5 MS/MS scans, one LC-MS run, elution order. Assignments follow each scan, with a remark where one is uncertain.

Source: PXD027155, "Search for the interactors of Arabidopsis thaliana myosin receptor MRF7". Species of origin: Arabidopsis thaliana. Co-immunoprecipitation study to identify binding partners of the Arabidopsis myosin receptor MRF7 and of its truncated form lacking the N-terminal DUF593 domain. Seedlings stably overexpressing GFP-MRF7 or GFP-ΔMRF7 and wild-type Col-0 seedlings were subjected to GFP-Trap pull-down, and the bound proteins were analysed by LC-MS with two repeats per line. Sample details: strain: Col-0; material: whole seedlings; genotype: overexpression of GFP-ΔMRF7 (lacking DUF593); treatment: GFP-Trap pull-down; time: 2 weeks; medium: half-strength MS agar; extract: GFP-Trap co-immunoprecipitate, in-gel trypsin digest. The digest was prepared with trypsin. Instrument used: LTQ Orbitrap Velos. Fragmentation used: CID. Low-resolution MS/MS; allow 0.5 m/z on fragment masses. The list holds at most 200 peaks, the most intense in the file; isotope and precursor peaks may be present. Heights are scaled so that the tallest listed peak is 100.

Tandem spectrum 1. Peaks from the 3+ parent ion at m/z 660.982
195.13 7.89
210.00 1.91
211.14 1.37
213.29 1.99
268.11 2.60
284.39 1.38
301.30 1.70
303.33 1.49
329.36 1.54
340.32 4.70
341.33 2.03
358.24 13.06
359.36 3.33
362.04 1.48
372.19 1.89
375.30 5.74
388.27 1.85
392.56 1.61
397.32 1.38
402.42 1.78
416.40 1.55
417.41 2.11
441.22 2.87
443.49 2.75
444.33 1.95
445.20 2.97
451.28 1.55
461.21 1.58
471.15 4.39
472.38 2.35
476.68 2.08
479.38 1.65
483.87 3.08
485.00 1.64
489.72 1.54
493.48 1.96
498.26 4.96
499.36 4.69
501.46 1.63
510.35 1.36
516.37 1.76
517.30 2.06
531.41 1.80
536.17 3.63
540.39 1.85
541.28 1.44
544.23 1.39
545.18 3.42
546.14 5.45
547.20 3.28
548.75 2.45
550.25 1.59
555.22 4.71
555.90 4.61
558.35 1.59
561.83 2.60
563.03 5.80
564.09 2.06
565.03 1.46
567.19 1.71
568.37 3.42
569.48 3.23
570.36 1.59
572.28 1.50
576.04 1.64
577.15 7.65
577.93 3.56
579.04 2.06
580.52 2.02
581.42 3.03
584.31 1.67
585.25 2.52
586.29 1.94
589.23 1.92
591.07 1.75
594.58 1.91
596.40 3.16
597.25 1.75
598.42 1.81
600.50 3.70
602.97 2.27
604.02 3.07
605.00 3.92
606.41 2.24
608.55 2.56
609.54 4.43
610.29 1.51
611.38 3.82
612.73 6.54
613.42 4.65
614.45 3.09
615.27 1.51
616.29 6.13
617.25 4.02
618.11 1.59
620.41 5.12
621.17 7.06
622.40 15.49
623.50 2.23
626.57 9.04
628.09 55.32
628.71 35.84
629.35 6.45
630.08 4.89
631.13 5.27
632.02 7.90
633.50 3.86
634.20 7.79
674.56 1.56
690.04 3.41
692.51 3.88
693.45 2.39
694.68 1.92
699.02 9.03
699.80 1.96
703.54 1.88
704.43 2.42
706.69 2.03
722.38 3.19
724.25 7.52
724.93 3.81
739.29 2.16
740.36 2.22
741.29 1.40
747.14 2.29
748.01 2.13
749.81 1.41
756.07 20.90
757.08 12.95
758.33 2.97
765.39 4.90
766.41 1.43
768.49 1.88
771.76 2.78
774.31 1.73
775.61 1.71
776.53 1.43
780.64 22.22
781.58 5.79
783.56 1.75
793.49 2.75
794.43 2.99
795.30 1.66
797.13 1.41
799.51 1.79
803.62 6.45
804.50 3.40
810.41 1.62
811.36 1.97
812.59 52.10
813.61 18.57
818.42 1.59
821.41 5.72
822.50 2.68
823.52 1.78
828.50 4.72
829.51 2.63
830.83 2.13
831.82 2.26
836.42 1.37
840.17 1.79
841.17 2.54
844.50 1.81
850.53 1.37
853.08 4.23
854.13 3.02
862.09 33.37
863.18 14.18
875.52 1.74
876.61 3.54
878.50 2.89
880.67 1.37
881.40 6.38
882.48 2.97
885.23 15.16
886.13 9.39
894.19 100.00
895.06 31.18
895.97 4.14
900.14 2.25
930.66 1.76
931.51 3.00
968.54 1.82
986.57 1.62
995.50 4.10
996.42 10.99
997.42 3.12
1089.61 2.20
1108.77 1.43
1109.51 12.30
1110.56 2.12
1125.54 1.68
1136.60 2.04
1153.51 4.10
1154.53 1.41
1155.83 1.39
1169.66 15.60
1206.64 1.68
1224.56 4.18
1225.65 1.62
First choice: none found

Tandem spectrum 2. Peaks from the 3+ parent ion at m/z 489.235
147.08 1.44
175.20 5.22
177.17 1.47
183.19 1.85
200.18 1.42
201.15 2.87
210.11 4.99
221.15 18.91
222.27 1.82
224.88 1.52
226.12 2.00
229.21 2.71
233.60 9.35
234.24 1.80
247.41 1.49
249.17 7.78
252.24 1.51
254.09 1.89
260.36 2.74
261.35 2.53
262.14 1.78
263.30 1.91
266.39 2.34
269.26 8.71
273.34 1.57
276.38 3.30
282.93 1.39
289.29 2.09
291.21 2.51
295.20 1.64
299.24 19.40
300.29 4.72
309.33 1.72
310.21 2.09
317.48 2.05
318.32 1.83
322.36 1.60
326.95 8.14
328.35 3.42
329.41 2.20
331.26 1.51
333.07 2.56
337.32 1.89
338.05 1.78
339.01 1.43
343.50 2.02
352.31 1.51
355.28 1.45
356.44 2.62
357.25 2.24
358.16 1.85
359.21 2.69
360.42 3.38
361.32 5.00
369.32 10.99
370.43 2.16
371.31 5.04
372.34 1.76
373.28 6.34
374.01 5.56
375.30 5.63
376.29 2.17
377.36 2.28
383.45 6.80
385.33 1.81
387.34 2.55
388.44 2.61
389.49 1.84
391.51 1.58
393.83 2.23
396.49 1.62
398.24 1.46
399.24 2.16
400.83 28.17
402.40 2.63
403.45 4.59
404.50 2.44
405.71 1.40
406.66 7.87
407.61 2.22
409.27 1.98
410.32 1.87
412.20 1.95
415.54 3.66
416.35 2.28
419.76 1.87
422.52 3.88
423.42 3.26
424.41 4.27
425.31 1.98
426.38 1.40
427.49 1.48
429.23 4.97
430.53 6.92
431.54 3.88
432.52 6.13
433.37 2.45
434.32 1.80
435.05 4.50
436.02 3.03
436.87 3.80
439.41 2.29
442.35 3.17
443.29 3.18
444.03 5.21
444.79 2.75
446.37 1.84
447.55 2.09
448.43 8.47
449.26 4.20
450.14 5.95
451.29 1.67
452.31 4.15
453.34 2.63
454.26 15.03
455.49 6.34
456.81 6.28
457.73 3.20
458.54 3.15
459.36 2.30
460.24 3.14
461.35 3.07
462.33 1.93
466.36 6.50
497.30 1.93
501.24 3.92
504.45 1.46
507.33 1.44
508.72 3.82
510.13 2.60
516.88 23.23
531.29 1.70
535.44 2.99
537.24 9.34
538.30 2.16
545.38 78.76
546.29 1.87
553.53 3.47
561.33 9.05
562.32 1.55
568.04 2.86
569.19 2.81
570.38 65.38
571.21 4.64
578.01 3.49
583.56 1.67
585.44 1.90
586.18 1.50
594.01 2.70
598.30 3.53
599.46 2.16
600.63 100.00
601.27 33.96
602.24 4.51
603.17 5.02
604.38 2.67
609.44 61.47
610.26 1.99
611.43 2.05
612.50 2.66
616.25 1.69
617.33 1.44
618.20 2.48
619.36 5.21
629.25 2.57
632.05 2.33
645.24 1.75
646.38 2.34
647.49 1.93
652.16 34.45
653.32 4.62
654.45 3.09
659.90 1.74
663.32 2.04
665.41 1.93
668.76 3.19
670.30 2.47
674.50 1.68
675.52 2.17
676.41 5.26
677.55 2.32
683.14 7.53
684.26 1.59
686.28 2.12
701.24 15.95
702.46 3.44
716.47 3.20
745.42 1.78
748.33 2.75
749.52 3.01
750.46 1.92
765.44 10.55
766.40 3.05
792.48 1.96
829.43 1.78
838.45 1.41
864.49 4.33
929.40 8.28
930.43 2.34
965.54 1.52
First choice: YYC[Propionamide]TVIDAPGHR, 75%
Identified fragments: [(369.32, "y3"), (233.60, "y4^2+"), (537.24, "y5"), (269.26, "y5^2+"), (765.44, "y7"), (864.49, "y8"), (570.38, "y10^2+"), (701.24, "b5"), (929.40, "b7"), (561.33, "y10-H2O^2+"), (299.24, "a2"), (326.95, "b2 or y6^2+"), (652.16, "y6 or y11^2+"), (370.43, "y3 13C"), (538.30, "y5 13C"), (766.40, "y7 13C"), (930.43, "b7 13C")]

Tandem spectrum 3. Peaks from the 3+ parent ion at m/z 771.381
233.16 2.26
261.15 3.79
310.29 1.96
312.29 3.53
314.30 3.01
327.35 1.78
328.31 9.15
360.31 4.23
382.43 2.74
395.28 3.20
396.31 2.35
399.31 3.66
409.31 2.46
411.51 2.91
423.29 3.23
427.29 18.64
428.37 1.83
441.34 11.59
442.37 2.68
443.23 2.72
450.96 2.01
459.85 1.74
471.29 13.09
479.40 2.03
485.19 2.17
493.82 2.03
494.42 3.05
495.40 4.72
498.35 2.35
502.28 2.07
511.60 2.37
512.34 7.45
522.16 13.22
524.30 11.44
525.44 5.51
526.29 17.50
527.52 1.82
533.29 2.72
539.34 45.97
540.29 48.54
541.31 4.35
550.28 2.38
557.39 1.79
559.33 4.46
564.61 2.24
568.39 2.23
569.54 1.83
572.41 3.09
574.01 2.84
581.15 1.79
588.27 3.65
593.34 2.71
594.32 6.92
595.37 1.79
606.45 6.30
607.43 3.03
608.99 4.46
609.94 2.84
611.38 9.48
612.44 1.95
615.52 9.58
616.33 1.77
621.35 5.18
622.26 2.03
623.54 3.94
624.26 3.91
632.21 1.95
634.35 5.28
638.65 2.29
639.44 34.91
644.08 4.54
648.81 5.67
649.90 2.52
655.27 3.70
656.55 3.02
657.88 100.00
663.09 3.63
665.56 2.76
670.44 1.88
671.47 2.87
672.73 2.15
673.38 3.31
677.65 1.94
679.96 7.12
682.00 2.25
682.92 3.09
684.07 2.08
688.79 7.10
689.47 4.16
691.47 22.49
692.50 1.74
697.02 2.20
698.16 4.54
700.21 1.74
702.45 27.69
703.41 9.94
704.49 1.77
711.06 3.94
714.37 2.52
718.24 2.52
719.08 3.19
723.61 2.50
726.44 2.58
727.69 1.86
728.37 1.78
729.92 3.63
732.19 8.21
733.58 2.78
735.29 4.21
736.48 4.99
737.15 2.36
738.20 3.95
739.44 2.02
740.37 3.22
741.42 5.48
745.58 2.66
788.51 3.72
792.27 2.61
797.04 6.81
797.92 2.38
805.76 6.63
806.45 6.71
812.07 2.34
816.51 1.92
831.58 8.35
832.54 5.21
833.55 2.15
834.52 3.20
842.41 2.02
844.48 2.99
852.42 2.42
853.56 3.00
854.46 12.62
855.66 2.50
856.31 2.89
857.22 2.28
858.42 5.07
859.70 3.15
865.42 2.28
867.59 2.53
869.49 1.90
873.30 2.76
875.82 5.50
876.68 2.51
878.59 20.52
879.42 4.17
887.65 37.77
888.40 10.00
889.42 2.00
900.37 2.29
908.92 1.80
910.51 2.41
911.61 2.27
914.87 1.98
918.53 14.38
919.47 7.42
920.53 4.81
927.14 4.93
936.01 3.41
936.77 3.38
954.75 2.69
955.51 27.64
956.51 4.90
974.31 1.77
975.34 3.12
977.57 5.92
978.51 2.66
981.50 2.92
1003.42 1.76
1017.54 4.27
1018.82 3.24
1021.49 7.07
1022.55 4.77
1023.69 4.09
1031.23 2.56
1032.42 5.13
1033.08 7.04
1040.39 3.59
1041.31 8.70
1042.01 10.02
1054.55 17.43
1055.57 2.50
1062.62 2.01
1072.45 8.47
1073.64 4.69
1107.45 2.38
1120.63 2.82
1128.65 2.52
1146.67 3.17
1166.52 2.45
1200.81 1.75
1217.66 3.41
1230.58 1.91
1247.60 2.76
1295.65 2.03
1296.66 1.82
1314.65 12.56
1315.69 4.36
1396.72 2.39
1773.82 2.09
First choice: MTPTKPM[Dioxidation]VVETFSEYPPLGR, 85%
Identified fragments: [(539.34, "y5"), (702.45, "y6"), (831.58, "y7"), (1295.65, "y11"), (233.16, "b2"), (559.33, "b5"), (1017.54, "b9"), (1146.67, "b10"), (1247.60, "b11"), (1773.82, "b15"), (887.65, "b15^2+"), (1041.31, "b18^2+"), (328.31, "y3-NH3"), (615.52, "b11-H2O^2+"), (878.59, "b15-H2O^2+"), (639.44, "b6-NH3 or y11-H2O^2+"), (918.53, "y8 or b8"), (703.41, "y6 13C"), (832.54, "y7 13C"), (1296.66, "y11 13C")]

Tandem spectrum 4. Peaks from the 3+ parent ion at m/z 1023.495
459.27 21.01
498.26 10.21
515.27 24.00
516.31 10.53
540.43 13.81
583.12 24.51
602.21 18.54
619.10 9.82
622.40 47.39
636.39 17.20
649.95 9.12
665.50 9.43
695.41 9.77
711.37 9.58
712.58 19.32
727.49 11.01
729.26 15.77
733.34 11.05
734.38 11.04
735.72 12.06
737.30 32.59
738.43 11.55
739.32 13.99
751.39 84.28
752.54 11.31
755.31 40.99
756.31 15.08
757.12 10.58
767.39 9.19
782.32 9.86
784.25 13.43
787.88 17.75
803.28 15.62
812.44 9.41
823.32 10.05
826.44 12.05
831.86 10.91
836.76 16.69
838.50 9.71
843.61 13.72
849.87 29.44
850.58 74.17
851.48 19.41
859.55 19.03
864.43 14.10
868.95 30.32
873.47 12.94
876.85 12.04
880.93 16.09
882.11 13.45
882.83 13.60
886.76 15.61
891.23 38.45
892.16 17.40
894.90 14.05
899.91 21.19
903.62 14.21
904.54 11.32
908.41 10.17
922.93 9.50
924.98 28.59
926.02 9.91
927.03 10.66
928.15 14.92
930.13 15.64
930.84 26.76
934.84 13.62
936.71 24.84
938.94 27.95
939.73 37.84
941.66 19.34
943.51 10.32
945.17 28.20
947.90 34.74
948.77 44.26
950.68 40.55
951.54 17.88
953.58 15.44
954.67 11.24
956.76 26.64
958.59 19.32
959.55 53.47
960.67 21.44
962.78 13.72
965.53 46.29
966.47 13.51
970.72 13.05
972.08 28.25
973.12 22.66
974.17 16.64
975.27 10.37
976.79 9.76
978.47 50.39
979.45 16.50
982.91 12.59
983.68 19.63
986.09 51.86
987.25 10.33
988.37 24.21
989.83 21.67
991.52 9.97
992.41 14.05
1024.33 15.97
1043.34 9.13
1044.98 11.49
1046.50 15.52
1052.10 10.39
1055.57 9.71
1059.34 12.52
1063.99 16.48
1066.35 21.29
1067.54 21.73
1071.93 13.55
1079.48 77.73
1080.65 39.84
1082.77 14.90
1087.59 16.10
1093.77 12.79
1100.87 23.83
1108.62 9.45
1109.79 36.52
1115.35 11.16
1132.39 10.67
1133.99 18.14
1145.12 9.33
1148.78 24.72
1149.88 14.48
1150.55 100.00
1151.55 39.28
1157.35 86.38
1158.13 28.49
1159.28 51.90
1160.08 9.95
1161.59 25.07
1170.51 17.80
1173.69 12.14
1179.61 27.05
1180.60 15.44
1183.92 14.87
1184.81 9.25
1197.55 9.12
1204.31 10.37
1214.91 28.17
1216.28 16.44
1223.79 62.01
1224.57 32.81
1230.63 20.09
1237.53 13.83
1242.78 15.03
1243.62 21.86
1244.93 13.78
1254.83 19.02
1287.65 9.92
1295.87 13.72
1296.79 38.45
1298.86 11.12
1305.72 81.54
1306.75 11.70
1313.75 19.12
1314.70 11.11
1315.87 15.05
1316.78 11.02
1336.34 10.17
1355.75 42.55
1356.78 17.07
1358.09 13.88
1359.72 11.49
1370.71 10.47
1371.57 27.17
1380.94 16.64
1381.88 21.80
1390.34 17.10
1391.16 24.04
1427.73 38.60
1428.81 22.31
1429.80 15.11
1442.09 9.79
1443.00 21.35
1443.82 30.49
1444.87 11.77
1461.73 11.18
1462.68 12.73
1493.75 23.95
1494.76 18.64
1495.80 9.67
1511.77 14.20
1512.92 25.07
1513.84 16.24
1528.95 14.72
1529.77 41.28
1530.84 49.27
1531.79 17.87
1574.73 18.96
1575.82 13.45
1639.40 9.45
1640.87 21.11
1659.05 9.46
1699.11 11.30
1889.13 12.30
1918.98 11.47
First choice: THTQDATPLTLGQEFGGYATQVEYGLNR at M+1, 75%; THTQDATPLTLGQ[Deamidated]EFGGYATQVEYGLNR, 15%
A deamidated peptide is hard to tell from a heavier isotope of the unmodified one.
Identified fragments (first sequence): [(459.27, "y4"), (622.40, "y5"), (751.39, "y6"), (850.58, "y7"), (978.47, "y8"), (1079.48, "y9"), (1150.55, "y10"), (1313.75, "y11"), (1370.71, "y12"), (1427.73, "y13"), (1574.73, "y14"), (787.88, "y14^2+"), (945.17, "y17^2+"), (1052.10, "y19^2+"), (1108.62, "y20^2+"), (1157.35, "y21^2+"), (755.31, "b7"), (965.53, "b9"), (1179.61, "b11"), (1493.75, "b14"), (1640.87, "b15"), (959.55, "b18^2+"), (1109.79, "b21^2+"), (1159.28, "b22^2+"), (1223.79, "b23^2+"), (1390.34, "b26^2+"), (733.34, "y6-H2O"), (737.30, "b7-H2O"), (1161.59, "b11-H2O"), (868.95, "b17-H2O^2+"), (950.68, "b18-H2O^2+"), (986.09, "b19-H2O^2+"), (738.43, "b7-H2O 13C"), (752.54, "y6 13C"), (756.31, "b7 13C"), (851.48, "y7 13C"), (966.47, "b9 13C"), (979.45, "y8 13C"), (1080.65, "y9 13C"), (1151.55, "y10 13C"), (1180.60, "b11 13C"), (1314.70, "y11 13C"), (1428.81, "y13 13C"), (1494.76, "b14 13C"), (1575.82, "y14 13C")]

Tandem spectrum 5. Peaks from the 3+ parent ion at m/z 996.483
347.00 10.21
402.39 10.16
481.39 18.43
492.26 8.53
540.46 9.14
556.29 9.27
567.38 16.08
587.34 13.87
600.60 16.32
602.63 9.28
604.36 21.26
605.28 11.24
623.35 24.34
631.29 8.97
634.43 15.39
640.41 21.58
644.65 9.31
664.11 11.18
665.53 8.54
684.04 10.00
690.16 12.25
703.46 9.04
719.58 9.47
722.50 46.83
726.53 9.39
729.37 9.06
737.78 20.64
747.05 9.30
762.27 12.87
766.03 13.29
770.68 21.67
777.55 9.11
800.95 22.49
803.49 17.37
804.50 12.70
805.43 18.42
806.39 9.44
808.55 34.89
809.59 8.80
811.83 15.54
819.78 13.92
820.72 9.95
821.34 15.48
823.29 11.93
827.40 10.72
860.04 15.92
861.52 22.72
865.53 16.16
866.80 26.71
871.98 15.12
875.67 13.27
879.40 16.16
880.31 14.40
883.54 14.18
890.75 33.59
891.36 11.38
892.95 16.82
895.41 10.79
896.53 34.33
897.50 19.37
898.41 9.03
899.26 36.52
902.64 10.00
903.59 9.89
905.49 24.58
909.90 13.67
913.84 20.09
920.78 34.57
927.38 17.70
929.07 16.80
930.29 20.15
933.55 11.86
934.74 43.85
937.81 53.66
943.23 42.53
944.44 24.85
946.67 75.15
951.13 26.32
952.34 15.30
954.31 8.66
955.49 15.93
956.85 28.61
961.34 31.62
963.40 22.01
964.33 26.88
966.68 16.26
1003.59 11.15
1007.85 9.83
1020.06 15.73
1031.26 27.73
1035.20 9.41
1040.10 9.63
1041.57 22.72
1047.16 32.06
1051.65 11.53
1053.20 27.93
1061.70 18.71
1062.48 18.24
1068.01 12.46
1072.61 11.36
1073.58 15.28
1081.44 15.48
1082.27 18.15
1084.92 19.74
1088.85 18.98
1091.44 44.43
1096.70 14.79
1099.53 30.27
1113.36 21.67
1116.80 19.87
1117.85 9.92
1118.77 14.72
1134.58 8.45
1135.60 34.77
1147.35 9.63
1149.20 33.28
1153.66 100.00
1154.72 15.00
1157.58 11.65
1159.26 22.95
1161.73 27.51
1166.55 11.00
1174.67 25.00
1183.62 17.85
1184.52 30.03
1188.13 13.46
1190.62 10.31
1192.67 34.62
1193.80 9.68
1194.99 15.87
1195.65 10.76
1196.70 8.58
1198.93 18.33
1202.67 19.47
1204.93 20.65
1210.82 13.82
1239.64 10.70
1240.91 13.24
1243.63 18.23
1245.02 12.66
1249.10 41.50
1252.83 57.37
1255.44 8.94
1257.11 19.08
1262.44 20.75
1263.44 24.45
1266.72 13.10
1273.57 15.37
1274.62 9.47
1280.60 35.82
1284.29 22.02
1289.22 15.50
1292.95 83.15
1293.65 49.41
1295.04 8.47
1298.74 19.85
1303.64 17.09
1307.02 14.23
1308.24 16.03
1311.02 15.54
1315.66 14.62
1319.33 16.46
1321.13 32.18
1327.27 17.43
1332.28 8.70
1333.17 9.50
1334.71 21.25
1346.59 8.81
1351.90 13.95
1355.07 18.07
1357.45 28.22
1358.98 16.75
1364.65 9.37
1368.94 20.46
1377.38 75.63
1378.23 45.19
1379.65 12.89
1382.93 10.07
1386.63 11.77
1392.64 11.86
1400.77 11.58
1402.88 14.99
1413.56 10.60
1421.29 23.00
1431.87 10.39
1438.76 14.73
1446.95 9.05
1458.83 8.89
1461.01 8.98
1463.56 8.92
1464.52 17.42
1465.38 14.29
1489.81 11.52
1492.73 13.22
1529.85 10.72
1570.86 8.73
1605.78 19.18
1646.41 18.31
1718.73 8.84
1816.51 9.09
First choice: unassigned